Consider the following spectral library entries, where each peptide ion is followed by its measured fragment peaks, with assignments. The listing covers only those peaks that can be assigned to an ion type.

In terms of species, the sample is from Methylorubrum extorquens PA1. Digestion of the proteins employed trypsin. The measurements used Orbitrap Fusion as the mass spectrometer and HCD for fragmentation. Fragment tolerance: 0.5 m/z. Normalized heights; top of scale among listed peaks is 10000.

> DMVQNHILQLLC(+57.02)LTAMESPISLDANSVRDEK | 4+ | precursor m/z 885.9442
Peak: 588.20 / 2842 [b5],
Peak: 596.76 / 7710 [b10++],
Peak: 673.95 / 3320 [y12++],
Peak: 716.34 / 2036 [y6-NH3],
Peak: 733.65 / 3088 [b12++ or y6],
Peak: 896.11 / 8267 [y16++],
Peak: 931.83 / 8516 [y17++],
Peak: 951.62 / 2334 [b8],
Peak: 982.11 / 10000 [y18++],
Peak: 1038.56 / 2023 [y19++],
Peak: 1079.64 / 2554 [b9],
Peak: 1118.86 / 6772 [y20++]
Conf.: almost certain